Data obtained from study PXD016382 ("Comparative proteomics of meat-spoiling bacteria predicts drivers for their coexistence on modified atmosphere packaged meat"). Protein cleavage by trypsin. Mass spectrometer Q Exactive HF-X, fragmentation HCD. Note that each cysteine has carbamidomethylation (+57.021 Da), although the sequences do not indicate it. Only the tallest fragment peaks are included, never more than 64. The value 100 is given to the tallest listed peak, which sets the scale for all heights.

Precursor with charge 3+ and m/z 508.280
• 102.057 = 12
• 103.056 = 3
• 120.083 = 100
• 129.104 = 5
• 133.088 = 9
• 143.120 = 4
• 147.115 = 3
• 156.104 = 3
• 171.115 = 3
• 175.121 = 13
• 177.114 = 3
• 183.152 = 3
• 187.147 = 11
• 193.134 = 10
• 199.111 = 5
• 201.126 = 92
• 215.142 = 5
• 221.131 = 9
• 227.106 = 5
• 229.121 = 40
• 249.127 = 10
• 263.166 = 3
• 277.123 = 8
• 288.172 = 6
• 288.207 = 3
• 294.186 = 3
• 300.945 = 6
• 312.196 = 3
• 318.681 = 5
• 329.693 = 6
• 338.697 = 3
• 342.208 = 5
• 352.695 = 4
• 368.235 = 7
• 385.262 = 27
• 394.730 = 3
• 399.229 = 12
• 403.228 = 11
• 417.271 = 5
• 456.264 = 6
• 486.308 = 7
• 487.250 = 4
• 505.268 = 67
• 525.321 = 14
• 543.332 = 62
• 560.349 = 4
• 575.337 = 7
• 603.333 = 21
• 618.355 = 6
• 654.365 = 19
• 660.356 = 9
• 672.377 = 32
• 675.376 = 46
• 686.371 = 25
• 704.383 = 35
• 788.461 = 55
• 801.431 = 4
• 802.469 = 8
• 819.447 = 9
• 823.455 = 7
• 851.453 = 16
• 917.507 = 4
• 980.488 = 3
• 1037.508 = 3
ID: IRDAFTFEGTPIR (prob. 99%)
Calculated monoisotopic mass: 1521.7940 Da
Backbone bonds with an ion: 9 of 12
Measured neutral mass: 1521.818 Da
Identified fragments:
m/z 102.057: Imm-E
m/z 120.083: Imm-F
m/z 171.115: internal-TP-CO
m/z 175.121: y_1+
m/z 193.134: y_3++
m/z 199.111: internal-TP
m/z 221.131: internal-FT-CO
m/z 249.127: internal-FT
m/z 263.166: y_5-H2O++
m/z 277.123: internal-FE
m/z 288.207: y_2+
m/z 294.186: internal-TPI-H2O
m/z 312.196: internal-TPI
m/z 352.695: b_6++
m/z 368.235: y_3-NH3+
m/z 385.262: y_3+
m/z 456.264: b_4+
m/z 486.308: y_4+
m/z 525.321: y_5-H2O+
m/z 543.332: y_5+
m/z 575.337: a_5+
m/z 603.333: b_5+
m/z 654.365: y_6-H2O+
m/z 672.377: y_6+
m/z 686.371: b_6-H2O+
m/z 704.383: b_6+
m/z 801.431: y_7-H2O+
m/z 819.447: y_7+
m/z 823.455: a_7+
m/z 851.453: b_7+
Probable co-eluting peptide: DILGIPSSSK, 2+, precursor 508.79. Ions: y_1+ 147.115, b_2+ 229.121, b_3+ 342.208, b_4+ 399.229, y_5+ 505.268, y_6+ 618.355, y_7+ 675.376, y_8+ 788.461